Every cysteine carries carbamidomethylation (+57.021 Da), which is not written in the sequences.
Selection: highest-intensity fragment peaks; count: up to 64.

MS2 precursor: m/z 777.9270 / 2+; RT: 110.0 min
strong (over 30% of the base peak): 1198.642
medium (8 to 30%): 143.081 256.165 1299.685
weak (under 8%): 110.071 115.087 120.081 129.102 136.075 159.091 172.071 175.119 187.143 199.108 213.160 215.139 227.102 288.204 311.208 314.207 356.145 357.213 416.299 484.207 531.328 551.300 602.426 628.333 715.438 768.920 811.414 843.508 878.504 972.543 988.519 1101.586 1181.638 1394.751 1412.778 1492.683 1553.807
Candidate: [Carbamyl]-VLTPEEQLADKLR
Match probability: 0.85
Alternative assignments: something unlisted [0.15]
Chemical formula: C67H115N19O23; Theoretical neutral mass: 1553.8413 Da; Precursor error: -1.2 ppm; Share of listed intensity explained: 86%; Backbone bonds with an ion: 11 of 12; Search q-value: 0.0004; Precursor neutral mass: 1553.839 Da; Residues whose order the peaks leave open: L8-A9
Explained peaks:
115.09	a1
143.08	b1
175.12	y1
187.14	internal LT-CO
199.11	internal TP
215.14	internal LT
227.10	internal PE
256.17	b2
288.20	y2
356.15	internal PEE
357.21	b3
416.30	y3
484.21	internal PEEQ
531.33	y4
551.30	y9++
715.44	y6
768.92	p-H2O++
843.51	y7
972.54	y8
1101.59	y9
1181.64	y10-NH3
1198.64	y10
1299.69	y11
1394.75	y12-H2O
1412.78	y12

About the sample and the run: The sample analysed here came from Rattus norvegicus. Proteolysis: trypsin. The data come from Q Exactive.